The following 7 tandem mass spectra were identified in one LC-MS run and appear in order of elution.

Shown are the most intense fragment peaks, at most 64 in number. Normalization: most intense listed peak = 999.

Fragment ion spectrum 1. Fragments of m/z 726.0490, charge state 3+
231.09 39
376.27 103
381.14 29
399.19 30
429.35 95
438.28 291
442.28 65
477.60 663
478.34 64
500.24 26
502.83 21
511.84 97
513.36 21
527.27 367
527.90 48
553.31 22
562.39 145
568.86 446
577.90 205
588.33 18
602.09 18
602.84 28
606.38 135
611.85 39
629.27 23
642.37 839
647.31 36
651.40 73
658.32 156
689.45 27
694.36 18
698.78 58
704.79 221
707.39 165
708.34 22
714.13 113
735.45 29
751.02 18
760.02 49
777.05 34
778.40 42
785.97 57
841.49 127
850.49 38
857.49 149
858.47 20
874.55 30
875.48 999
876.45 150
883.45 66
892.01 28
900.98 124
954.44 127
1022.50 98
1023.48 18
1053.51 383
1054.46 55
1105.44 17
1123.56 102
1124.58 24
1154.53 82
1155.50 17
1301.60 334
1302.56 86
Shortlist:
* (+229.16)-QNADPQAVTM(+15.99)PATETK(+229.16) - near certain, 99%
Annotation:
  376.27 y1
  438.28 y6²⁺
  511.84 y7²⁺
  527.27 b8²⁺
  553.31 y8-H2O²⁺
  562.39 y8²⁺
  568.86 b9-H2O²⁺
  577.90 b9²⁺
  602.84 y9-H2O²⁺
  606.38 y3
  611.85 y9²⁺
  642.37 b10-H2O²⁺
  647.31 y10²⁺
  651.40 b10²⁺
  658.32 b4
  689.45 y4-H2O
  707.39 y4
  708.34 y4 M+1
  735.45 b12²⁺
  760.02 y12²⁺
  777.05 b13-H2O²⁺
  778.40 y5
  785.97 b13²⁺
  841.49 b14-H2O²⁺
  850.49 b14²⁺
  857.49 y6-H2O
  875.48 y6
  876.45 y6 M+1
  883.45 b6
  892.01 b15-H2O²⁺
  900.98 b15²⁺ or y15-H2O²⁺
  954.44 b7
  1022.50 y7
  1023.48 y7 M+1
  1053.51 b8
  1054.46 b8 M+1
  1123.56 y8
  1124.58 y8 M+1
  1154.53 b9
  1155.50 b9 M+1
  1301.60 b10
  1302.56 b10 M+1

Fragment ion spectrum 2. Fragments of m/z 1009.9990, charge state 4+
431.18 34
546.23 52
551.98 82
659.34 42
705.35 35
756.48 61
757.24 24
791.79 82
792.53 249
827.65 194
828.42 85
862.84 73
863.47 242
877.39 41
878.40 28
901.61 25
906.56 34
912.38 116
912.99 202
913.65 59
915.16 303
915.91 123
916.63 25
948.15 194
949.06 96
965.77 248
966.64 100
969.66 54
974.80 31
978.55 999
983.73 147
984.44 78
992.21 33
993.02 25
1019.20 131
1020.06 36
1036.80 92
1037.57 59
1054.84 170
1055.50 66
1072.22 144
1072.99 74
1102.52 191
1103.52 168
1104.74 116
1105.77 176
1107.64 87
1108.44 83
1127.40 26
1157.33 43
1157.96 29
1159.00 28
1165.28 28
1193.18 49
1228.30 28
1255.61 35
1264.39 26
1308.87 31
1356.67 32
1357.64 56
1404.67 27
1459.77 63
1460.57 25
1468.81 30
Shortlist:
* (+229.16)-QEQQQQQQQQAAAVAAAATPQAQSSQPQSMLDQQR - very likely, 90%
Annotation:
  431.18 y3
  546.23 y4
  551.98 y9²⁺
  827.65 b12²⁺
  877.39 y7
  878.40 y7 M+1
  915.16 y16²⁺
  948.15 b15²⁺
  965.77 y17²⁺
  983.73 b16²⁺
  1019.20 b17²⁺
  1036.80 y19²⁺
  1054.84 b18²⁺
  1072.22 y20²⁺
  1102.52 y9
  1103.52 y9 M+1
  1107.64 y21²⁺
  1127.40 b7
  1157.33 y22²⁺
  1228.30 y24²⁺
  1255.61 b8
  1404.67 y12

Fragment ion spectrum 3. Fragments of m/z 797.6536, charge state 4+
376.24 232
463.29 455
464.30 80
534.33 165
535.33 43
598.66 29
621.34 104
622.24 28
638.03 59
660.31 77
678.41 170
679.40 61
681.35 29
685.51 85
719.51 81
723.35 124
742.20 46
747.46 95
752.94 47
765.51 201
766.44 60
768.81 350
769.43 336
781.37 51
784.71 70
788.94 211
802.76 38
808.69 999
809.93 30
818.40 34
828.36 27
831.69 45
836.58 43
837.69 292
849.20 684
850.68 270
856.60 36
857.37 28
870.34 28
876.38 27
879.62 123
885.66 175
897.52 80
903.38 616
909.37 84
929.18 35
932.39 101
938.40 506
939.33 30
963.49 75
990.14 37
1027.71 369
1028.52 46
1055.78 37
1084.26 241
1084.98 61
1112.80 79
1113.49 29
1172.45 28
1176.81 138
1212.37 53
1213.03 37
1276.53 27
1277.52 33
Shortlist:
* (+229.16)-K(+229.16)QEDGEEYVC(+57.02)PMELGQASGSASK(+229.16) - near certain, 99%
Annotation:
  376.24 y1
  463.29 y2
  464.30 y2 M+1
  534.33 y3
  535.33 y3 M+1
  621.34 y4
  622.24 y4 M+1
  660.31 y5-H2O
  678.41 y5
  679.40 y5 M+1
  719.51 b8²⁺
  747.46 y6-H2O
  765.51 y6
  766.44 y6 M+1
  768.81 b9²⁺
  818.40 y7-H2O
  836.58 y7
  849.20 b10²⁺
  897.52 b11²⁺
  1027.71 b13²⁺
  1084.26 b14²⁺
  1172.45 y20²⁺
  1176.81 b16²⁺

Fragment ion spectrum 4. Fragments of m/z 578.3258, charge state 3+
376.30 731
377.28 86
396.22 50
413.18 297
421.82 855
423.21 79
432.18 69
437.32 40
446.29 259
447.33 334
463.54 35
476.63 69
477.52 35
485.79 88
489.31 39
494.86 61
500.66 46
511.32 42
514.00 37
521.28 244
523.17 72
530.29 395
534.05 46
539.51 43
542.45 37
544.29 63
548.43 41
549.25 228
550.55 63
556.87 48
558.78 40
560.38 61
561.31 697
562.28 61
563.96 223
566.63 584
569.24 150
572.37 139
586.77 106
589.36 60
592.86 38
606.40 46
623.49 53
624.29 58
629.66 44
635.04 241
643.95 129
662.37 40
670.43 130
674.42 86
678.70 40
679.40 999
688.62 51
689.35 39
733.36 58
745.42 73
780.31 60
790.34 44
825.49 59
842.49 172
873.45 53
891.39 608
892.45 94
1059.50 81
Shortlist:
* (+229.16)-DGFPSGTPALNAK(+229.16) - near certain, 99%
Annotation:
  376.30 y1
  377.28 y1 M+1
  421.82 y6²⁺
  446.29 b7²⁺
  447.33 y2
  485.79 b8-H2O²⁺
  494.86 b8²⁺
  521.28 a3 or b9-H2O²⁺
  530.29 b9²⁺
  549.25 b3
  561.31 y3
  562.28 y3 M+1
  572.37 precursor-H2O³⁺
  586.77 b10²⁺
  592.86 y10²⁺
  635.04 b11-H2O²⁺
  643.95 b11²⁺
  670.43 b12-H2O²⁺
  674.42 y4
  679.40 b12²⁺
  733.36 b5
  745.42 y5
  790.34 b6
  842.49 y6
  873.45 b7-H2O
  891.39 b7
  892.45 b7 M+1
  1059.50 b9

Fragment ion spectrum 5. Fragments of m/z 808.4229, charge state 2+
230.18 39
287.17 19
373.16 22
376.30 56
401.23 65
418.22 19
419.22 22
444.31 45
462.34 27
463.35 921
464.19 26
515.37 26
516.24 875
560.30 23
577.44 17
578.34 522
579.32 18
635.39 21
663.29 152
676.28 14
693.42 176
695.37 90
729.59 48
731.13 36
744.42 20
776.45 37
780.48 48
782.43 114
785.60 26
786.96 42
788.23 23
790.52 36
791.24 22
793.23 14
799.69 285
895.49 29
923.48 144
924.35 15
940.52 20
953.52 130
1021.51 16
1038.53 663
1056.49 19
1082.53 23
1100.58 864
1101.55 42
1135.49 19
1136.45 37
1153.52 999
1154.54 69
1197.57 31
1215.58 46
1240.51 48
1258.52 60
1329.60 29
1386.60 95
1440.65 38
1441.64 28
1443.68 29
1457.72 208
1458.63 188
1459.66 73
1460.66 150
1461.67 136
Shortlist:
* (+229.16)-GNDFFIDDSK(+229.16) - near certain, 99%
Annotation:
  287.17 b1
  373.16 a2
  376.30 y1
  401.23 b2
  463.35 y2
  464.19 y2 M+1
  516.24 b3
  560.30 y3-H2O
  578.34 y3
  579.32 y3 M+1
  635.39 a4
  663.29 b4
  693.42 y4
  782.43 a5
  799.69 precursor-H2O²⁺
  895.49 a6
  923.48 b6
  924.35 b6 M+1
  953.52 y6
  1021.51 b7-NH3
  1038.53 b7
  1082.53 y7-H2O
  1100.58 y7
  1101.55 y7 M+1
  1135.49 b8-H2O
  1136.45 b8-NH3
  1153.52 b8
  1154.54 b8 M+1
  1197.57 y8-H2O
  1215.58 y8
  1240.51 b9
  1329.60 y9

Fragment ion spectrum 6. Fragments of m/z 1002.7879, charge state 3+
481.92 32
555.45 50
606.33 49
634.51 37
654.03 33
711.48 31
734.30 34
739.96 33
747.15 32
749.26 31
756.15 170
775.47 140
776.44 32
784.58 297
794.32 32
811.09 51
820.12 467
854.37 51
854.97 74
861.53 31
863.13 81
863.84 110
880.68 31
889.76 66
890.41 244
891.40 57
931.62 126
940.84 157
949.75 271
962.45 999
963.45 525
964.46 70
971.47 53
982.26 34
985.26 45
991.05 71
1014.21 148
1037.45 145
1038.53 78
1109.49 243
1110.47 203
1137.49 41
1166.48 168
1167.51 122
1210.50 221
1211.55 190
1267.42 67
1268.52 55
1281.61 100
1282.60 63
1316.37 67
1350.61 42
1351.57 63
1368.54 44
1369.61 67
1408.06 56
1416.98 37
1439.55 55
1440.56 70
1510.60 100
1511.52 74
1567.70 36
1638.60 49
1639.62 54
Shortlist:
* (+229.16)-MADDLDFETGDAGASATFPMQC(+57.02)SALR - near certain, 99%
Annotation:
  606.33 y5
  734.30 y6
  784.58 y15²⁺ or b13²⁺
  820.12 b14²⁺
  854.37 b15-H2O²⁺
  863.84 b15²⁺
  890.41 b6
  891.40 b6 M+1
  940.84 b17-H2O²⁺ or b17-NH3²⁺
  949.75 b17²⁺
  962.45 y8
  963.45 y8 M+1
  1014.21 b18-H2O²⁺
  1037.45 b7
  1038.53 b7 M+1
  1109.49 y9
  1110.47 y9 M+1
  1166.48 b8
  1167.51 b8 M+1
  1210.50 y10
  1211.55 y10 M+1
  1267.42 b9
  1268.52 b9 M+1
  1281.61 y11
  1282.60 y11 M+1
  1350.61 y12-H2O
  1368.54 y12
  1510.60 b12
  1511.52 b12 M+1
  1638.60 b14
  1639.62 b14 M+1

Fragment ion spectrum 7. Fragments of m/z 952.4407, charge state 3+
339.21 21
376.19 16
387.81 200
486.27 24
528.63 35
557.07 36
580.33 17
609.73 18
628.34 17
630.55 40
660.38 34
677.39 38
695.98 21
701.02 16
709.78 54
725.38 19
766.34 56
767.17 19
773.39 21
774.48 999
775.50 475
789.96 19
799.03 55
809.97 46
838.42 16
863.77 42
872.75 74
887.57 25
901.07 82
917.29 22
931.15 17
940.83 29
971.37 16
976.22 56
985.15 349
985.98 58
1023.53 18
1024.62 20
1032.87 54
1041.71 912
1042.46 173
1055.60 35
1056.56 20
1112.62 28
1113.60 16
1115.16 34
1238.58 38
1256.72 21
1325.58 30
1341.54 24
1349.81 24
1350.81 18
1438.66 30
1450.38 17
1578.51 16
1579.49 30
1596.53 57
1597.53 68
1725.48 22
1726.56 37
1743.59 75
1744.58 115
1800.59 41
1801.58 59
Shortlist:
* (+229.16)-NQDDDDDDDDGFFGPALPPGFK(+229.16) - very likely, 90%
Annotation:
  339.21 y4²⁺
  376.19 y1
  387.81 y5²⁺
  580.33 y3
  630.55 y10²⁺
  660.38 y4-NH3
  677.39 y4
  774.48 y5
  775.50 y5 M+1
  887.57 y6
  901.07 b14²⁺
  985.15 b16²⁺
  1041.71 b17²⁺
  1055.60 y8
  1056.56 y8 M+1
  1112.62 y9
  1113.60 y9 M+1
  1256.72 y21²⁺
  1579.49 b12-NH3
  1596.53 b12
  1597.53 b12 M+1
  1726.56 b13-NH3
  1743.59 b13
  1800.59 b14

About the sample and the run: This one is from Homo sapiens. The sample: run type: fraction series; strain: Jurkat; material: cells; health: T-cell acute lymphoblastic leukemia cell line; time: 4 hours; tmt channels: vehicle (DMSO) x3, ALV1 1 µM, ALV2 1 µM; fraction: 5. Proteins were digested with trypsin. Spectra were acquired by CID fragmentation; the instrument was Orbitrap Fusion Lumos. Low-resolution MS/MS; allow 0.5 m/z on fragment masses.